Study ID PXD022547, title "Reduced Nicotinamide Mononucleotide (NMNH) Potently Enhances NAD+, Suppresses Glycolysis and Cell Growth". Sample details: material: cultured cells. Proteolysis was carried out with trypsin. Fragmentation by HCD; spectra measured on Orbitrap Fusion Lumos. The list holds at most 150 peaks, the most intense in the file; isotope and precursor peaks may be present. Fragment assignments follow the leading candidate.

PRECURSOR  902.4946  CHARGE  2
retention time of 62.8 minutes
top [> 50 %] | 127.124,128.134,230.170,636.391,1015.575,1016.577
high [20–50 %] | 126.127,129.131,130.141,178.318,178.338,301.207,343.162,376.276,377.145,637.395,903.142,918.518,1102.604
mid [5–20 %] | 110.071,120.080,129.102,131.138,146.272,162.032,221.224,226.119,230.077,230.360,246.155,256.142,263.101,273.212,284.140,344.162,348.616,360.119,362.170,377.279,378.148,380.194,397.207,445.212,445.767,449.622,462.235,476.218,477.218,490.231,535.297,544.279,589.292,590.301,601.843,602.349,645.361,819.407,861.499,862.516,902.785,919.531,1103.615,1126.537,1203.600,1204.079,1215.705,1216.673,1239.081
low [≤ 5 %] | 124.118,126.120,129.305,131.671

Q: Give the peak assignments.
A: y1 376.276, y3 636.391, y5 861.499, y6 918.518, y7 1015.575, y8 1102.604, y9 1215.705, b3 343.162, b4 490.231, b5 589.292, a4 462.235, PQ internal 226.119, ND internal 230.077, DF internal 263.101, DFV internal 362.170, NDF internal 377.145, PGPQ internal 380.194, imm(F) 120.080, intact tag 230.170, tag reporter 126.120, tag reporter 126.127, tag reporter 127.124, tag reporter 128.134, tag reporter 129.131, tag reporter 130.141, tag reporter 131.138, b3 isotope 344.162, y1 isotope 377.279, NDF internal isotope 378.148, y3 isotope 637.395, y7 isotope 1016.577, y8 isotope 1103.615

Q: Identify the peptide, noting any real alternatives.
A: INDFVLSPGPQPYK[TMT6plex], confident, 99%

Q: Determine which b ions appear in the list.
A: b3, b4 and b5.

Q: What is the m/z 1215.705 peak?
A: At m/z 1215.705: y9, corresponding to the last 9 residues (LSPGPQPYK), charge 1+.

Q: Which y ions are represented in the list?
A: y1, y3, y5, y6, y7, y8 and y9.

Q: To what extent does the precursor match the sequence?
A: The mass error is -1.3 ppm, as the calculated m/z is 902.4958.